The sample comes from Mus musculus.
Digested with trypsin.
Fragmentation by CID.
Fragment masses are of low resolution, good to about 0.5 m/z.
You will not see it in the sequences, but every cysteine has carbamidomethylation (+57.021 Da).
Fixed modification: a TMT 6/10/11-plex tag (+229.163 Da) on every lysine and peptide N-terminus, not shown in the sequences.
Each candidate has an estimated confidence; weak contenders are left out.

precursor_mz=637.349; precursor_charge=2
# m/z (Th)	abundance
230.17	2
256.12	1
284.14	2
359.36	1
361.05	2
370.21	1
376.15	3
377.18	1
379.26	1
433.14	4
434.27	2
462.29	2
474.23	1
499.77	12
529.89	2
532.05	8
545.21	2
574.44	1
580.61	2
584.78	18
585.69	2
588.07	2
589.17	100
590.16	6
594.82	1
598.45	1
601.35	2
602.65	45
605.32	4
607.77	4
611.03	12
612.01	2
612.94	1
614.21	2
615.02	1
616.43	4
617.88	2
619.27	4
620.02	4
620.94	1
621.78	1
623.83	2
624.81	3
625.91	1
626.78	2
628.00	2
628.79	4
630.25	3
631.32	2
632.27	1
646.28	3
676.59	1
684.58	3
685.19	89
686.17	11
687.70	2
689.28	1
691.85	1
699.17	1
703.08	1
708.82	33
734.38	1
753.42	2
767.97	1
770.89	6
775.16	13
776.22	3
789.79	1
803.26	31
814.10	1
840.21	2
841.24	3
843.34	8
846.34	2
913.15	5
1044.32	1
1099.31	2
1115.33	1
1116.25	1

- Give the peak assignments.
  685.19 = y5 | 589.17 = b3 | 590.16 = b3 M+1

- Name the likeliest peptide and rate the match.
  {"MLDPQVWR": 0.95}

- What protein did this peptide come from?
  Sodium-dependent neutral amino acid transporter SLC6A17 (Slc6a17, Q8BJI1), residues 292 to 299.

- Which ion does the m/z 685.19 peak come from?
  Identity of m/z 685.19: y5 - the last 5 residues (PQVWR), charge 1+.

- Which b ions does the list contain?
  b3.